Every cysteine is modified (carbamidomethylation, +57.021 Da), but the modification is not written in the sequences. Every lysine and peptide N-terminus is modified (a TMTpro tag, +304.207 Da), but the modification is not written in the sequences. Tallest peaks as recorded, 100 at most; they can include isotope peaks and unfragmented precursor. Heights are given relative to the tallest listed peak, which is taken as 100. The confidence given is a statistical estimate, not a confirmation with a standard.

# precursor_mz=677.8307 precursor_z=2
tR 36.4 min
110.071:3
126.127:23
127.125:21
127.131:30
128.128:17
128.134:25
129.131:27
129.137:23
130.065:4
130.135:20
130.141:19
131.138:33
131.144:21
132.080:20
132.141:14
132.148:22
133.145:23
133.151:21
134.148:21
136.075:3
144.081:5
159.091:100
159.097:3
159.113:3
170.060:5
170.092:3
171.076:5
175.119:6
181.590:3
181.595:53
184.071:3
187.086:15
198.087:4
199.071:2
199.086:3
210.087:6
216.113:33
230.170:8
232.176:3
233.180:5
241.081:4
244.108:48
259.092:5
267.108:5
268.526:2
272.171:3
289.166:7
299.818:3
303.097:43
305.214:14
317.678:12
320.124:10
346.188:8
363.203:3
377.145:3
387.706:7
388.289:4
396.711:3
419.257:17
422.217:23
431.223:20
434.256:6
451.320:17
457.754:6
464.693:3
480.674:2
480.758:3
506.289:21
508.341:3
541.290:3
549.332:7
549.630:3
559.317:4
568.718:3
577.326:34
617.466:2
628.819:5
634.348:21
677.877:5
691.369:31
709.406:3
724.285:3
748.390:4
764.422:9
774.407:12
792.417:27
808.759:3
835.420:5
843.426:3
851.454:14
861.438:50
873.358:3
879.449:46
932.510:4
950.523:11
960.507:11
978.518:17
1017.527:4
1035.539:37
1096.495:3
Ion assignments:
320.124,y2
377.145,y3
419.257,b1
506.289,b2
577.326,b3
634.348,b4
691.369,b5
792.417,b6
879.449,b7
978.518,b8
1035.539,b9
559.317,b3-H2O
774.407,b6-H2O
861.438,b7-H2O
960.507,b8-H2O
1017.527,b9-H2O
549.332,a3
764.422,a6
851.454,a7
950.523,a8
216.113,int. GW-CO
244.108,int. GW
159.091,imm(W)
305.214,whole tag
126.127,reporter
127.125,reporter
127.131,reporter
128.128,reporter
128.134,reporter
129.131,reporter
129.137,reporter
130.135,reporter
130.141,reporter
131.138,reporter
131.144,reporter
132.141,reporter
132.148,reporter
133.145,reporter
133.151,reporter
134.148,reporter
Interpretation: NSAGGTSVGWD - 99%
PTMs: only the fixed ones
Elemental formula: C51[13C]7H88N14[15N]2O21
Theoretical neutral mass: 1353.6485 Da
Precursor error: -1.3 ppm
Protein: Alpha-1-syntrophin (Snta1, Q61234)
Position in protein: 172-182
Observed mass: 1353.647 Da

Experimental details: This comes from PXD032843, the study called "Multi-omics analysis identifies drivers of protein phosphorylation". The biological source of the sample is Mus musculus. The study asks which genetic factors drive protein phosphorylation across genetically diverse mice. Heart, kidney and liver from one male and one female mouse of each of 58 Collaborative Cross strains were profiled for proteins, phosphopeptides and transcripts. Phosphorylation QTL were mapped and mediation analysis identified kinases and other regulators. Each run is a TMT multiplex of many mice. The sample: strain: Collaborative Cross strains (mixed in multiplex); material: heart; treatment: fasted 6 hours; extract: Fe-NTA phosphopeptide enrichment; multiplexed samples: male and female mice of 58 Collaborative Cross strains plus pooled reference. Proteins were proteolysed with trypsin. Dissociation method: HCD.